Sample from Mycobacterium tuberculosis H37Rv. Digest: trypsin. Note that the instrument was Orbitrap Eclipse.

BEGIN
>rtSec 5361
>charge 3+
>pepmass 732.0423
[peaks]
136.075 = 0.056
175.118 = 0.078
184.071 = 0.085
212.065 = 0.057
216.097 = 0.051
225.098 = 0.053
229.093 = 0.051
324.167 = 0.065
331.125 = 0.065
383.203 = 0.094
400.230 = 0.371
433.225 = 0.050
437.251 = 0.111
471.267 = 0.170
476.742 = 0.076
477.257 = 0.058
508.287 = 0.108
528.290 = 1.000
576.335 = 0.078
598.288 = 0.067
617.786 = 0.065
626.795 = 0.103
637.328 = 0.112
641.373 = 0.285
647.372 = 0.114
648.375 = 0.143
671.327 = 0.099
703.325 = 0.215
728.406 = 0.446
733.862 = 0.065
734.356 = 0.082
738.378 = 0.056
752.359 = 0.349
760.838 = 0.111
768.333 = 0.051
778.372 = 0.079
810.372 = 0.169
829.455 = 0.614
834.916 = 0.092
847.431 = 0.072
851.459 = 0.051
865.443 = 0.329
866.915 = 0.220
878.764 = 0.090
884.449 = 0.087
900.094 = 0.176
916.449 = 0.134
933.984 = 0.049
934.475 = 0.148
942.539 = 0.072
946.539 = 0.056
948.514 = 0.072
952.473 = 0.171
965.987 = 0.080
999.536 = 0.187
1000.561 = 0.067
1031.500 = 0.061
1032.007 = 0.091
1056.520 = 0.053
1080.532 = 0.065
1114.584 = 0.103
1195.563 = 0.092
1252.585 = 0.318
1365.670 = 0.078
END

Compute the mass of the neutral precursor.
Result 2193.105 Da; calc: (m/z − 1.00728) × 3.

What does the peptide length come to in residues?
Peptide length = 22 residues.

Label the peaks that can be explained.
* 175.118 = y1
* 400.230 = y4
* 471.267 = y5
* 528.290 = y6
* 641.373 = y7
* 728.406 = y8
* 829.455 = y9
* 942.539 = y10
* 1114.584 = y12
* 225.098 = b2
* 324.167 = b3
* 437.251 = b4
* 508.287 = b5
* 637.328 = b6
* 752.359 = b7
* 865.443 = b8
* 433.225 = b8++
* 952.473 = b9
* 476.742 = b9++
* 1080.532 = b10
* 1195.563 = b11
* 598.288 = b11++
* 1252.585 = b12
* 626.795 = b12++
* 1365.670 = b13
* 733.862 = b14++
* 383.203 = y4-NH3
* 834.916 = y17-H2O++
* 847.431 = b8-H2O
* 617.786 = b12-H2O++
* 965.987 = b20-H2O++
* 216.097 = internal SQ
* 331.125 = internal SQD

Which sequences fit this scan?
HSVLAEDLSQDGLTSLGAPGAR 99%